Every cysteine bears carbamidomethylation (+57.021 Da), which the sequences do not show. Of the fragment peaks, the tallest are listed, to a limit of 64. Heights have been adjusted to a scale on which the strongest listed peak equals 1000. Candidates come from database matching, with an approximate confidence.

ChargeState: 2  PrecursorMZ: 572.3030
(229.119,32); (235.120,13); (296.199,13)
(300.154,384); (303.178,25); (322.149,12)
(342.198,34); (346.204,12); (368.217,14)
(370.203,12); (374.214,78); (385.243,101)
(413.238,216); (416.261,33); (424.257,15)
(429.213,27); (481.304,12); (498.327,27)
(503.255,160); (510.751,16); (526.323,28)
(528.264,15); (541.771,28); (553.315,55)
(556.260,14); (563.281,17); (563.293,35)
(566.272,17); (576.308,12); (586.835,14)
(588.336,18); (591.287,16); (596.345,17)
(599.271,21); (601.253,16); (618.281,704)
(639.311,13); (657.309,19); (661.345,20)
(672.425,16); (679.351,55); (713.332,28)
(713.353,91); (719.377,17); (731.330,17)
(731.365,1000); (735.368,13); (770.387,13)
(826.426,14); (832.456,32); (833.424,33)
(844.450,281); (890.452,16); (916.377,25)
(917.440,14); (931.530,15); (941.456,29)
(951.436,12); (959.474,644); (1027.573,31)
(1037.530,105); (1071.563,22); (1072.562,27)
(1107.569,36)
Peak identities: 229.119 [int ID], 300.154 [b3], 303.178 [y3], 342.198 [int IDI], 374.214 [y4], 385.243 [a4], 413.238 [b4], 498.327 [a5], 503.255 [y5], 526.323 [b5], 528.264 [y10-17(2+)], 563.293 [parent-18(2+)], 601.253 [y6-17], 618.281 [y6], 713.353 [y7-18], 731.365 [y7], 770.387 [b7], 844.450 [y8], 941.456 [y9-18], 959.474 [y9], 1072.562 [y10]
Potential peptides: {"AIDILDEAGAR": 0.99}
Formula: C48H82N14O18; Monoisotopic mass: 1142.5932 Da; Intensity explained: 80%; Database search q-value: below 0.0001; Neutral mass: 1142.591 Da
Apparently also in the isolation window: HPSMLIPNLCHGLAR/3 at m/z 572.63, with 235.120 [b2], 322.149 [b3], 416.261 [y4], 553.315 [y5], 566.272 [b5], 890.452 [b8], 1037.530 [y9]

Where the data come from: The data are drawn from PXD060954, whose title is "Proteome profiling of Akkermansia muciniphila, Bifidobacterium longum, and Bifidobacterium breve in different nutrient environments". The material is from Akkermansia muciniphila ATCC BAA-835. Conditions of this sample: strain: ATCC BAA-835; treatment: monoculture; medium: BHI base medium; material: cell pellet; time: 24 h. The digestion used trypsin. Instrument of acquisition: timsTOF Pro.